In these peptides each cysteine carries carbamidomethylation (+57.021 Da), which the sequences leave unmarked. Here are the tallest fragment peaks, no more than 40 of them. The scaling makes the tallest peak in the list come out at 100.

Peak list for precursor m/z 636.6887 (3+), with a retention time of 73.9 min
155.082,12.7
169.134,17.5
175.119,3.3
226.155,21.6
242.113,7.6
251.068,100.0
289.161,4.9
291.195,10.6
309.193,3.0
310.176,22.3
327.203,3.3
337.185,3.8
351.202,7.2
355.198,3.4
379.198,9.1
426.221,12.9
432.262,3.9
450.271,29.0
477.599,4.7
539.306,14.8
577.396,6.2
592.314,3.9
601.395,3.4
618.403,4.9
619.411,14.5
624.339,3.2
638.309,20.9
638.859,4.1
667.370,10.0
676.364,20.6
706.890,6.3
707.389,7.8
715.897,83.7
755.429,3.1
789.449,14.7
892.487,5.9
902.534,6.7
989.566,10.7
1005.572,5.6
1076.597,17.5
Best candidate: (-17.03)-QIGPVPGSLSSLLHLHNR (0.99)
Calculated mass: 1907.0377 Da; Matched intensity: 47%; Taxon: Homo sapiens; Neutral mass: 1907.044 Da; Stretches of unproven order: Q1-P4, S8-L9
Peak identities: internal GP at 155.082; y1 at 175.119; internal PGS at 242.113; y2 at 289.161; a4 at 351.202; internal PGSL at 355.198; b4 at 379.198; y3 at 426.221; y4 at 539.306; y11²⁺ at 638.859; y12²⁺ at 667.370; y5 at 676.364; y13-H2O²⁺ at 706.890; y13-NH3²⁺ at 707.389; y13²⁺ at 715.897; y6 at 789.449; y7 at 902.534; y8 at 989.566; y9 at 1076.597

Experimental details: In terms of species, the sample is from Homo sapiens. Conditions of this sample: strain: U2OS; extract: His10-SUMO-2 conjugate purification (denaturing). Digestion of the proteins employed trypsin. The fragmentation method was HCD.